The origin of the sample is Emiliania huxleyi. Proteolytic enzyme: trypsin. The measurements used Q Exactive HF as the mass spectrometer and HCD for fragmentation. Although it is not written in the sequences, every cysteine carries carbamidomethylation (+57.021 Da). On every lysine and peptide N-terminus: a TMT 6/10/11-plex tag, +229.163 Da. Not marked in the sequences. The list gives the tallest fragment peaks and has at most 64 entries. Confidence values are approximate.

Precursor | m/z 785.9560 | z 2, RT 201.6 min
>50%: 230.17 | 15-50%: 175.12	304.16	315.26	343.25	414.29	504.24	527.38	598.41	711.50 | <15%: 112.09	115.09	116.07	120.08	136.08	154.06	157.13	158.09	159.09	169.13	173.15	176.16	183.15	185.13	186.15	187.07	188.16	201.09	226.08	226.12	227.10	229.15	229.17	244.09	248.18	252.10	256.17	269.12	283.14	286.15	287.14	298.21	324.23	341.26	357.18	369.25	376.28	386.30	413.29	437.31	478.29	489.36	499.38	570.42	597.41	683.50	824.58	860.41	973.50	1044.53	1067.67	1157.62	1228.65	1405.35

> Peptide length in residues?
The peptide is 12 residues long.

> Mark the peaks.
m/z 175.12: y1
m/z 304.16: y2
m/z 504.24: y4
m/z 860.41: y7
m/z 973.50: y8
m/z 1044.53: y9
m/z 1157.62: y10
m/z 1228.65: y11
m/z 343.25: b1
m/z 414.29: b2
m/z 527.38: b3
m/z 598.41: b4
m/z 711.50: b5
m/z 824.58: b6
m/z 1067.67: b8
m/z 158.09: y1-NH3
m/z 286.15: y2-H2O
m/z 287.14: y2-NH3
m/z 315.26: a1
m/z 386.30: a2
m/z 499.38: a3
m/z 570.42: a4
m/z 683.50: a5
m/z 157.13: internal-AL-CO
m/z 185.13: internal-AL
m/z 187.07: internal-DA
m/z 201.09: internal-AE
m/z 244.09: internal-QD
m/z 256.17: internal-ALA
m/z 298.21: internal-LAI
m/z 357.18: internal-IQD
m/z 369.25: internal-ALAI
m/z 112.09: immonium R-NH3
m/z 230.17: intact tag

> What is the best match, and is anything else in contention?
LALAIIQDAEER
Match probability: 0.99